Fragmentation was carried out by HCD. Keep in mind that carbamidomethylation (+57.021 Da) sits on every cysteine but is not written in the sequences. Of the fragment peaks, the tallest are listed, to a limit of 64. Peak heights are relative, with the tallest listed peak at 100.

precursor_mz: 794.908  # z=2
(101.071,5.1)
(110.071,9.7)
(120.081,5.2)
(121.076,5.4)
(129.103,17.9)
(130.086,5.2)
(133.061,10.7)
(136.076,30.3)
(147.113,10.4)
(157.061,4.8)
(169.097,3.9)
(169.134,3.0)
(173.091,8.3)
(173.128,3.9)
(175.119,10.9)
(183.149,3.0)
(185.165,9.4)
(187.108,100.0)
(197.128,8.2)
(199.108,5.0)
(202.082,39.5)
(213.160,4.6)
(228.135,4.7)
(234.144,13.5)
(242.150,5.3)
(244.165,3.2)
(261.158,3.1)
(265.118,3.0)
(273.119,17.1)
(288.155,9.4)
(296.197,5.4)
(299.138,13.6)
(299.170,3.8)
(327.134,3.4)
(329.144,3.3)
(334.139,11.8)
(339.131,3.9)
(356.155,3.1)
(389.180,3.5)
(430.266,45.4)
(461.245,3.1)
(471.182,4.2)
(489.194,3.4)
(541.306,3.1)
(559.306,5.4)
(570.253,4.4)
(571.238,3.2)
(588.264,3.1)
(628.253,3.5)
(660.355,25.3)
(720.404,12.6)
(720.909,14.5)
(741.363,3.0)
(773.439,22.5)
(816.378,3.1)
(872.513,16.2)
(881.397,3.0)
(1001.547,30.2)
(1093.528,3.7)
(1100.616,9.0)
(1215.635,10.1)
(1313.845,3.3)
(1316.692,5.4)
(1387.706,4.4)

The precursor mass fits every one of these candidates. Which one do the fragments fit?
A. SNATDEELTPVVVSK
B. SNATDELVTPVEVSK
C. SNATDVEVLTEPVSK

Choice C, SNATDVEVLTEPVSK. For the b and y ions, the match counts are 9 for A, 9 for B and 16 for C.

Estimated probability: 99%
Peak annotations:
147.113: y1
234.144: y2
430.266: y4
559.306: y5
660.355: y6
773.439: y7
872.513: y8
1001.547: y9
1100.616: y10
1215.635: y11
1316.692: y12
202.082: b2
273.119: b3
489.194: b5
588.264: b6
816.378: b8
129.103: y1-H2O
130.086: y1-NH3
541.306: y5-H2O
356.155: b4-H2O
471.182: b5-H2O
570.253: b6-H2O
571.238: b6-NH3
169.097: internal-VS-H2O
169.134: internal-PV-CO
173.091: internal-AT
185.165: internal-VL-CO
187.108: internal-VS
197.128: internal-PV
213.160: internal-VL